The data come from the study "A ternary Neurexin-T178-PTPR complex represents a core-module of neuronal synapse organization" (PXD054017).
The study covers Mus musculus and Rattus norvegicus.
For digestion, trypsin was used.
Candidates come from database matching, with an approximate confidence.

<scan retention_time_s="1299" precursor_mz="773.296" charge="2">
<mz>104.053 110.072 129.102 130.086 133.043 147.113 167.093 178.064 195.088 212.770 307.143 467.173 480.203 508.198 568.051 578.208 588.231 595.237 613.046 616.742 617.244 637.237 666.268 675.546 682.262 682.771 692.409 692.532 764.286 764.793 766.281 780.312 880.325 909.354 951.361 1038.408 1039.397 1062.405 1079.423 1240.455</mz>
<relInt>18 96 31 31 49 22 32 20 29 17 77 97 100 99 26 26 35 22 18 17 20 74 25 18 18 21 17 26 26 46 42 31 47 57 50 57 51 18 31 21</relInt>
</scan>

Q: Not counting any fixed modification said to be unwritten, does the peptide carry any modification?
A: Yes. What should be reported: cyclisation to pyroglutamate on the N-terminus, carbamidomethylation on C11 and carbamidomethylation on C12.

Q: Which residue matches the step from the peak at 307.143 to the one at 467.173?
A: Measured gap 160.030 versus residue mass 160.031: a match to cysteine (C) with carbamidomethylation.

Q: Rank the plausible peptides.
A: [Gln->pyro-Glu]-QAMGHEENAQC[Carbamidomethyl]C[Carbamidomethyl]K (near certain)

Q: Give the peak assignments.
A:
mz,ion
147.113,y1
307.143,y2
467.173,y3
595.237,y4
666.268,y5
780.312,y6
909.354,y7
588.231,y9++
616.742,y10++
682.262,y11++
508.198,b5
637.237,b6
766.281,b7
880.325,b8
951.361,b9
1079.423,b10
129.102,y1-H2O
130.086,y1-NH3
578.208,y4-NH3
480.203,a5
764.286,precursor-H2O++
167.093,int. GH-CO
195.088,int. GH
104.053,Imm-M
110.072,Imm-H
133.043,Imm-C(cam)
617.244,y10++ 13C
764.793,precursor-H2O++ 13C

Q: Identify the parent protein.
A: Leucine-rich repeat and fibronectin type-III domain-containing protein 5 (Lrfn5, Q8BXA0, Mus musculus), residues 592 to 604 (shared; other genes: 1).